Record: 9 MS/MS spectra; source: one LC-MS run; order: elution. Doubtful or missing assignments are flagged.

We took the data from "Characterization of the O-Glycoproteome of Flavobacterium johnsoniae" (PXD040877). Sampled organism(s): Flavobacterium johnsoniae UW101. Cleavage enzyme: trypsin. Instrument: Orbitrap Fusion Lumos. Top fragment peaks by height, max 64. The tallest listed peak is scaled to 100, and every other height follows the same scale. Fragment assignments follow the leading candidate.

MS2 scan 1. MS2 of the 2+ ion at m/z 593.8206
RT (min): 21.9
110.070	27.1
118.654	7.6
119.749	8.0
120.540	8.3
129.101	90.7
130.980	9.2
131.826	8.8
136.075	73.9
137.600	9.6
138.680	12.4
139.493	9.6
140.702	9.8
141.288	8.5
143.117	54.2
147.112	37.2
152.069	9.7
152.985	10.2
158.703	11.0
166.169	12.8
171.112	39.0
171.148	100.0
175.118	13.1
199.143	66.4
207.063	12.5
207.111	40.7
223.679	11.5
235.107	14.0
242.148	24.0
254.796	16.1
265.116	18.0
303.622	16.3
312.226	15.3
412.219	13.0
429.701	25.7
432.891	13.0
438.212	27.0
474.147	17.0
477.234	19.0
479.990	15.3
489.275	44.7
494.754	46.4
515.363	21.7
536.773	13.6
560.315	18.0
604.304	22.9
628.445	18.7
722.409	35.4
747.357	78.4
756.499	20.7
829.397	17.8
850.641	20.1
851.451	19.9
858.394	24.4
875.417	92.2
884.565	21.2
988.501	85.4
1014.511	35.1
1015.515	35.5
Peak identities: 129.101 is y1-18; 147.112 is y1; 171.148 is a2; 199.143 is b2; 242.148 is IQ internal; 312.226 is b3; 429.701 is y7-17^2+; 438.212 is y7^2+; 489.275 is y4; 494.754 is y8^2+; 604.304 is y5; 747.357 is y6; 858.394 is y7-17; 875.417 is y7; 988.501 is y8
Match: VVIQE[+14.0157]DGERK (90%)
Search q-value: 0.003 | Neutral mass: 1185.627 Da

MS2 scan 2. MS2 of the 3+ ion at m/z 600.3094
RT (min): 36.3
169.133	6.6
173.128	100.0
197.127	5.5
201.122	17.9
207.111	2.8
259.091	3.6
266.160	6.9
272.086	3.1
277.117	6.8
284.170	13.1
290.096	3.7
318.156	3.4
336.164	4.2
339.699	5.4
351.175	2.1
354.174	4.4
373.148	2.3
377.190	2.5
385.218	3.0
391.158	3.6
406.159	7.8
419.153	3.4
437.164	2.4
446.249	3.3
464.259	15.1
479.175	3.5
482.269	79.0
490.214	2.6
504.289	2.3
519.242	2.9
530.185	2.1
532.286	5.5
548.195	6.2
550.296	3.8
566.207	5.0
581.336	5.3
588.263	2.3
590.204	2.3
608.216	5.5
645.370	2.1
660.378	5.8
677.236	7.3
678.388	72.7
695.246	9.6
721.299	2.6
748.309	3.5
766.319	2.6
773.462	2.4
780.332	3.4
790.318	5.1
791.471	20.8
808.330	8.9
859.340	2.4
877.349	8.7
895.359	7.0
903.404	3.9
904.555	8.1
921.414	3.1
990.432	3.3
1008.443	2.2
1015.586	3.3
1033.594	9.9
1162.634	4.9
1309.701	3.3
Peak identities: 169.133 is PV-28 internal; 173.128 is a2; 197.127 is PV internal; 201.122 is b2; 259.091 is EE internal; 266.160 is y2-18; 272.086 is SN[+0.9840]S-18 internal; 277.117 is FE internal; 284.170 is y2; 290.096 is SN[+0.9840]S internal; 318.156 is PTH-18 internal; 336.164 is PTH internal; 339.699 is y6^2+; 385.218 is y3; 406.159 is FEE internal; 437.164 is SN[+0.9840]SF internal; 464.259 is y4-18; 479.175 is N[+0.9840]SFE internal; 482.269 is y4; 490.214 is b5; 519.242 is FEEI internal; 532.286 is PVPTH internal; 581.336 is y5; 660.378 is y6-18; 678.388 is y6; 748.309 is b7-18; 766.319 is b7; 773.462 is y7-18; 791.471 is y7; 877.349 is b8-18; 895.359 is b8; 904.555 is y8; 990.432 is b9-18; 1008.443 is b9; 1015.586 is y9-18; 1033.594 is y9; 1162.634 is y10; 1309.701 is y11
Match: TVSN[+0.9840]SFEEILPVPTHK (95%)
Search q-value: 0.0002 | Neutral mass: 1797.906 Da

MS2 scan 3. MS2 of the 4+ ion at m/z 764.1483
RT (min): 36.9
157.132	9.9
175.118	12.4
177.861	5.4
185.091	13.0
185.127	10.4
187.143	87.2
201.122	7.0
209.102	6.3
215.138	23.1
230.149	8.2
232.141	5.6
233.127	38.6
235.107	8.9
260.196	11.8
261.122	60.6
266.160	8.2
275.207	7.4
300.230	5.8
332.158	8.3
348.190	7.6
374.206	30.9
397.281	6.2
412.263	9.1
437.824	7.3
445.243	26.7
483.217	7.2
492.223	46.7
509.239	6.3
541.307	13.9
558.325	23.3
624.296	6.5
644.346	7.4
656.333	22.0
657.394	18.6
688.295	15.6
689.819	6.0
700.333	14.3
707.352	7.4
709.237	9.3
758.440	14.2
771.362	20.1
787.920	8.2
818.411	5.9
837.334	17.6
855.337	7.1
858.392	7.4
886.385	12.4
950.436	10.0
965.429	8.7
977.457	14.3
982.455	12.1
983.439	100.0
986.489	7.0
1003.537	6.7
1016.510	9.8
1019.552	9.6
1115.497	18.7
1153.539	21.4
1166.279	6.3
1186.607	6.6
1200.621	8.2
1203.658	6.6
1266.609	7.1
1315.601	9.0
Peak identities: 157.132 is IA-28 internal; 185.127 is IA internal; 187.143 is a2; 201.122 is VT internal; 215.138 is b2; 230.149 is TK internal; 233.127 is PY-28 internal; 261.122 is PY internal; 266.160 is HK internal; 275.207 is y2; 348.190 is YIA internal; 374.206 is LPY internal; 397.281 is IALV internal; 412.263 is y3; 445.243 is PYIA internal; 483.217 is y8-18^2+; 492.223 is y8^2+; 541.307 is y4; 558.325 is PYIAL internal; 656.333 is y5; 657.394 is PYIALV internal; 709.237 is PDDN[+0.9840]EH internal; 771.362 is y6; 886.385 is y7; 965.429 is y8-18; 977.457 is y18^2+; 983.439 is y8; 1153.539 is y10
Match: TLPYIALVTKPGVTM[+15.9949]ADLGIPDDN[+0.9840]EHKK (65%); else TLPYIALVTKP[+15.9949]GVTMADLGIPDDN[+0.9840]EHKK (20%)
Same sequence; the site is what is uncertain.
Neutral mass: 3052.564 Da

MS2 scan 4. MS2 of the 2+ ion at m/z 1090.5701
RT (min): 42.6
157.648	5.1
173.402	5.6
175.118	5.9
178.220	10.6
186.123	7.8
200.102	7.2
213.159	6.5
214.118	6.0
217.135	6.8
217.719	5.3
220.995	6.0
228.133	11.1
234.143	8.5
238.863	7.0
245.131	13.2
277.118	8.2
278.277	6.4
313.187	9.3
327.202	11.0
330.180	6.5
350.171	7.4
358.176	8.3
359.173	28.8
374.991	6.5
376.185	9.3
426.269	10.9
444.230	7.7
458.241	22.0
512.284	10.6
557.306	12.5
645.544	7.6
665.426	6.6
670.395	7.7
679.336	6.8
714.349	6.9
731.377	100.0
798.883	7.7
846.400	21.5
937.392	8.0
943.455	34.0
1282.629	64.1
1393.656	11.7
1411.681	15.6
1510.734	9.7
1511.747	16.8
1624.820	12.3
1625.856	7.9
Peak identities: 175.118 is y1; 186.123 is NV-28 internal; 213.159 is VL internal; 214.118 is NV internal; 217.135 is a2; 228.133 is LN internal; 245.131 is b2; 313.187 is NVV internal; 327.202 is LNV internal; 359.173 is b3; 426.269 is LNVV internal; 458.241 is b4; 557.306 is b5; 670.395 is b6; 714.349 is y7-17; 731.377 is y7; 846.400 is y8; 943.455 is y9; 1282.629 is y12; 1393.656 is y13-18; 1411.681 is y13; 1510.734 is y14; 1511.747 is y14 isotope
Match: MLNVVLVEPEIPN[+0.9840]NTGNIGR (95%)
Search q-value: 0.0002 | Neutral mass: 2179.126 Da

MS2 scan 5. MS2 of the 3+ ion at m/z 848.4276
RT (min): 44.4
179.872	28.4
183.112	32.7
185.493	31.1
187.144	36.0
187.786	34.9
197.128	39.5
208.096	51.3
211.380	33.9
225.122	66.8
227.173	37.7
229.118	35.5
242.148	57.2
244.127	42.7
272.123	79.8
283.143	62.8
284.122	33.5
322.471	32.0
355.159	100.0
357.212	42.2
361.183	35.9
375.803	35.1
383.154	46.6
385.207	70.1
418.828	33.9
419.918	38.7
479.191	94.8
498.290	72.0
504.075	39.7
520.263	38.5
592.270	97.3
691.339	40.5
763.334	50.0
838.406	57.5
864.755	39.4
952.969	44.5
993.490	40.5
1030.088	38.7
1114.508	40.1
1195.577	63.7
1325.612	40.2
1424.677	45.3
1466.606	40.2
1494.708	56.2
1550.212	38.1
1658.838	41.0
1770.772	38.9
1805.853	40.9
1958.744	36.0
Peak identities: 225.122 is b2-17; 242.148 is b2; 244.127 is y2-18; 479.191 is y4; 592.270 is y5; 691.339 is y6; 838.406 is y7; 1325.612 is y11; 1424.677 is y12; 1805.853 is y15
Match: LQNGVLLYFAVEDKN[+0.9840]FVIC[+57.0215]GDK (50%); else LQN[+0.9840]GVLLYFAVEDKNFVIC[+57.0215]GDK (35%)
Same sequence; the site is what is uncertain.
Neutral mass: 2542.261 Da

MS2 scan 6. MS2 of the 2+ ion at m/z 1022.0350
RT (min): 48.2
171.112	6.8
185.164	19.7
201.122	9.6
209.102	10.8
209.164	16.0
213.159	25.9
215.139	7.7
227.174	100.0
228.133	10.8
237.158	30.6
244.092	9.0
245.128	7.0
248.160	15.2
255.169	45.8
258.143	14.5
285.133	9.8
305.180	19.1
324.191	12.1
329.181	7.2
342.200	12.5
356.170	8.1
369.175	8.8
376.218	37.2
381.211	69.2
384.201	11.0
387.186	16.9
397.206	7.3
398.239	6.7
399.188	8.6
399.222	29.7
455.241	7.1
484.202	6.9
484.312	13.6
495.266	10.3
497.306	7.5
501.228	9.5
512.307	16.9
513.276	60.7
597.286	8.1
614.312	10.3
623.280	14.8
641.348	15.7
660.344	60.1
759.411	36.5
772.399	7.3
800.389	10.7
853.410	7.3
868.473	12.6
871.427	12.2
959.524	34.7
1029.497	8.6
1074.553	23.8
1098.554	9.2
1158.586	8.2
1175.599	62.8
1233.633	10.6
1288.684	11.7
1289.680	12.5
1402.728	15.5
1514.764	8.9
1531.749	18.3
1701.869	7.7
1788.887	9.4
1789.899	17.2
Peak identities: 171.112 is GL internal; 185.164 is IV-28 internal; 201.122 is IS internal; 209.102 is HA internal; 213.159 is IV internal; 215.139 is IT internal; 227.174 is a2; 228.133 is NI internal; 237.158 is b2-18; 244.092 is EN internal; 248.160 is y2; 255.169 is b2; 258.143 is ISG internal; 285.133 is FH internal; 305.180 is y3; 324.191 is b3-18; 329.181 is NIT internal; 342.200 is b3; 356.170 is FHA internal; 376.218 is y4; 381.211 is b4-18; 384.201 is VFH internal; 387.186 is SGLE internal; 399.222 is b4; 455.241 is VFHA internal; 484.312 is a5; 495.266 is y5-18; 512.307 is b5; 513.276 is y5; 641.348 is b6; 660.344 is y6; 759.411 is y7; 868.473 is b8; 959.524 is y9; 1074.553 is y10; 1175.599 is y11; 1288.684 is y12; 1289.680 is y12 isotope; 1402.728 is y13; 1701.869 is y16
Match: [+42.0106]-VISGLENITDSIVFHAGTK (90%)
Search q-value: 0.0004 | Neutral mass: 2042.055 Da

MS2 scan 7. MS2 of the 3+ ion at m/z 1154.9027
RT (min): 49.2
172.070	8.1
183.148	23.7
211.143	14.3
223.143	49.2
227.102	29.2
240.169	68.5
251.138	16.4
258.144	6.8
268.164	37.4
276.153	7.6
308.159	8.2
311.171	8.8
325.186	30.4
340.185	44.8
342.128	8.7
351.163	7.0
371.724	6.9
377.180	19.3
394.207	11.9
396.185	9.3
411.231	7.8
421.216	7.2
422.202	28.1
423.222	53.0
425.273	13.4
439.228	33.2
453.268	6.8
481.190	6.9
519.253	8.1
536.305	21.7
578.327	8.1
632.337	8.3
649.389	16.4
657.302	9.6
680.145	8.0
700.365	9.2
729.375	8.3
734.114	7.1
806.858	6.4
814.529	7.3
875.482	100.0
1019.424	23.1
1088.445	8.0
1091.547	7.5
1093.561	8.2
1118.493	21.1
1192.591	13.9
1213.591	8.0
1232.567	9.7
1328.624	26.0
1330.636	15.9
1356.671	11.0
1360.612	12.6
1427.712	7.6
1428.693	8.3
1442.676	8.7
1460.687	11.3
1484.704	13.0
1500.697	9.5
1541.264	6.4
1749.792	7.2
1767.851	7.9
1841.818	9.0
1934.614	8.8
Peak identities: 172.070 is GN internal; 183.148 is PI-28 internal; 211.143 is PI internal; 227.102 is PE internal; 240.169 is a2; 251.138 is b2-17; 258.144 is y2-18; 268.164 is b2; 276.153 is y2; 308.159 is b3-17; 325.186 is b3; 340.185 is PEL internal; 342.128 is DPE internal; 411.231 is a4; 421.216 is b4-18; 422.202 is b4-17; 423.222 is y3; 439.228 is b4; 453.268 is PELI internal; 481.190 is YTTD internal; 519.253 is b5-17; 536.305 is y4; 632.337 is b6-17; 649.389 is y5; 729.375 is PELIFE internal; 875.482 is y7; 1091.547 is y9; 1192.591 is y10; 1484.704 is y12
Match: [+26.0157]-QLGNPIVSTSIRDEDDVIEYTTDPELIFEK (30%)
Neutral mass: 3461.686 Da

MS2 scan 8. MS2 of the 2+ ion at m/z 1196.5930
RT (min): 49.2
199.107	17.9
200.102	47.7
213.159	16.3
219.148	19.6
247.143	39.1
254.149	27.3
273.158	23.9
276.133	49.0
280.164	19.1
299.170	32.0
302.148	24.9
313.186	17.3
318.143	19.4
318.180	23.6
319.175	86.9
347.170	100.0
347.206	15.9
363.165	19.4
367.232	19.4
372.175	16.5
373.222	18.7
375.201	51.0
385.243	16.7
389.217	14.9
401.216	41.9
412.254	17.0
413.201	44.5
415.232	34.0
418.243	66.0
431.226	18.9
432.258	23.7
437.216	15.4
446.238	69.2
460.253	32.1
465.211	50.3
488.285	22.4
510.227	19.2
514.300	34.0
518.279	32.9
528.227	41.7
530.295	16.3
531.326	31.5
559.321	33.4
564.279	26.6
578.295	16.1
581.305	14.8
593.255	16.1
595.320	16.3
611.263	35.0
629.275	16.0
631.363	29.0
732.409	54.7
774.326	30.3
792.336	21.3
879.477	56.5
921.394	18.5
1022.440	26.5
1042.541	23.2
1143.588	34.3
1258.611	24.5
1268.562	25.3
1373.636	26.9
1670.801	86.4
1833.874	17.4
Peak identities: 200.102 is b3; 276.133 is GAF internal; 318.180 is AFV internal; 319.175 is a4; 347.170 is b4; 372.175 is LDE[+14.0157] internal; 375.201 is GAFV internal; 385.243 is y3-18; 413.201 is PTVD internal; 418.243 is a5; 446.238 is b5; 518.279 is y4; 528.227 is PTVDD internal; 531.326 is a6; 559.321 is b6; 629.275 is PTVDDT internal; 631.363 is y5; 732.409 is y6; 879.477 is y7; 1042.541 is y8; 1143.588 is y9; 1258.611 is y10; 1373.636 is y11; 1670.801 is y14; 1833.874 is y15
Match: AGAFVLYPTVDDTYFTLDE[+14.0157]LK (85%)
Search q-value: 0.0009 | Neutral mass: 2391.171 Da

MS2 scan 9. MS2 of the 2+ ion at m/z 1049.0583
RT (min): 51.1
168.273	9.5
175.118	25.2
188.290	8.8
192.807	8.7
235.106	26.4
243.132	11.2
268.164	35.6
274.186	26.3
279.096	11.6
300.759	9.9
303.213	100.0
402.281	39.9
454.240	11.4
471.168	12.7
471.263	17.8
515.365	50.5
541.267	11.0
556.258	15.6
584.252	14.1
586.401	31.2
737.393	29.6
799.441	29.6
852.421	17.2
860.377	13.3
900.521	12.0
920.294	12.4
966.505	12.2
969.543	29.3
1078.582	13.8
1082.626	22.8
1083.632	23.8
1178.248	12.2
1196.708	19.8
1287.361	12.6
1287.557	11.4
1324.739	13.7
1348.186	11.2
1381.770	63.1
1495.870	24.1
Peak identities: 268.164 is b3-18; 303.213 is y2; 402.281 is y3; 515.365 is y4; 586.401 is y5; 737.393 is y6; 852.421 is y7; 1078.582 is y9
Match: ATLYNTIELLLDC[+47.9847]ALVRK (40%)
Neutral mass: 2096.102 Da